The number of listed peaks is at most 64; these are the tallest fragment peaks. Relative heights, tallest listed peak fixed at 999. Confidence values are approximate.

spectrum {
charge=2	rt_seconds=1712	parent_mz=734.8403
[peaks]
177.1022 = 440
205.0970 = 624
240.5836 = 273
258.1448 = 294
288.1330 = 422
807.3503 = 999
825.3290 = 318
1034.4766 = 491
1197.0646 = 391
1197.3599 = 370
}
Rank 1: GFVMNISENNESK (confidence 0.90)
Mods: none | Formula: C61H97N17O23S | Calculated monoisotopic mass: 1467.6664 Da | Error: -0.2 ppm | Intensity explained: 55% | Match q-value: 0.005 | Neutral mass: 1467.666 Da | Order not fixed by the main ion series: G1-F2, V3-M4, N5-I6, S7-K13
Peaks accounted for:
a2 177.1022
b2 205.0970
y7 807.3503
y9 1034.4766

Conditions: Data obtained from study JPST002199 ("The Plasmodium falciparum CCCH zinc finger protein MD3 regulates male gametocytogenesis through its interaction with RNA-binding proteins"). Experimental condition: organism: Plasmodium falciparum. The protein sample was treated with trypsin for digestion. Frag. method: HCD.